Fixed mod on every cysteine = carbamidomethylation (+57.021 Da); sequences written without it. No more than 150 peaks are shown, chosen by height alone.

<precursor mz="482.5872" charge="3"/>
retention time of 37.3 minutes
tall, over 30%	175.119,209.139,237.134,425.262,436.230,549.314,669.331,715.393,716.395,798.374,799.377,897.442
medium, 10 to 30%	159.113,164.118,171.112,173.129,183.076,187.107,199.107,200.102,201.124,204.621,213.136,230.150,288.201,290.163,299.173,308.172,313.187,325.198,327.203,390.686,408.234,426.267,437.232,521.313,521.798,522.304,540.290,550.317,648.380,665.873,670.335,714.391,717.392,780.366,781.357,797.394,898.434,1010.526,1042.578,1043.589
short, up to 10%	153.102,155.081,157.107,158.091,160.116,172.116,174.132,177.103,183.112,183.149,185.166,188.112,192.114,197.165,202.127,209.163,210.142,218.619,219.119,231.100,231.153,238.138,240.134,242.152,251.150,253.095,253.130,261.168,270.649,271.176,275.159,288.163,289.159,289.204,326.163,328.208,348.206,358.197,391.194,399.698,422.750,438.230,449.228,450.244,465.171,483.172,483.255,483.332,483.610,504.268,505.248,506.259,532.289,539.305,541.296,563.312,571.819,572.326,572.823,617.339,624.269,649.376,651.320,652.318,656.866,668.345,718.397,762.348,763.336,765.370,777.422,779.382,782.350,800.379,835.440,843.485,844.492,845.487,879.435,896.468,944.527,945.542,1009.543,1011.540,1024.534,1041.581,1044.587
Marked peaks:
| m/z | ion |
|---|---|
| 175.119 | y1 |
| 288.201 | y2 |
| 425.262 | y3 |
| 213.136 | y3^2 |
| 540.290 | y4 |
| 270.649 | y4^2 |
| 669.331 | y5 |
| 798.374 | y6 |
| 897.442 | y7 |
| 449.228 | y7^2 |
| 1010.526 | y8 |
| 237.134 | b2 |
| 308.172 | b3 |
| 436.230 | b4 |
| 218.619 | b4^2 |
| 549.314 | b5 |
| 275.159 | b5^2 |
| 648.380 | b6 |
| 777.422 | b7 |
| 157.107 | y1-H2O |
| 158.091 | y1-NH3 |
| 271.176 | y2-NH3 |
| 408.234 | y3-NH3 |
| 204.621 | y3-NH3^2 |
| 651.320 | y5-H2O |
| 326.163 | y5-H2O^2 |
| 780.366 | y6-H2O |
| 781.357 | y6-NH3 |
| 390.686 | y6-H2O^2 |
| 879.435 | y7-H2O |
| 290.163 | b3-H2O |
| 532.289 | b5-NH3 |
| 209.139 | a2 |
| 171.112 | int. VA |
| 200.102 | int. AQ |
| 242.152 | int. QL |
| 251.150 | int. HL |
| 253.095 | int. N[Deamidated]H |
| 299.173 | int. VAQ |
| 313.187 | int. AQL |
| 172.116 | int. VA M+1 |
| 210.142 | a2 M+1 |
| 219.119 | b4^2 M+1 |
| 238.138 | b2 M+1 |
| 289.204 | y2 M+1 |
| 426.267 | y3 M+1 |
| 437.232 | b4 M+1 |
| 541.296 | y4 M+1 |
| 550.317 | b5 M+1 |
| 652.318 | y5-H2O M+1 |
| 670.335 | y5 M+1 |
| 799.377 | y6 M+1 |
| 800.379 | y6 M+2 |
Peptide candidates:
1. HVAQLVEEN[Deamidated]HLR (99%)
PTMs: deamidation on N9
Chemical formula: C62H100N20O20
Monoisotopic mass: 1444.7423 Da
Error: -1.7 ppm
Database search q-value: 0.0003
Species: Cupriavidus metallidurans
Neutral mass: 1444.740 Da
Order not fixed by the main ion series: H1-V2

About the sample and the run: Source organism: Cupriavidus metallidurans CH34. The proteins underwent trypsin digestion. The instrument in this experiment was Orbitrap Exploris 480; ions were fragmented by HCD.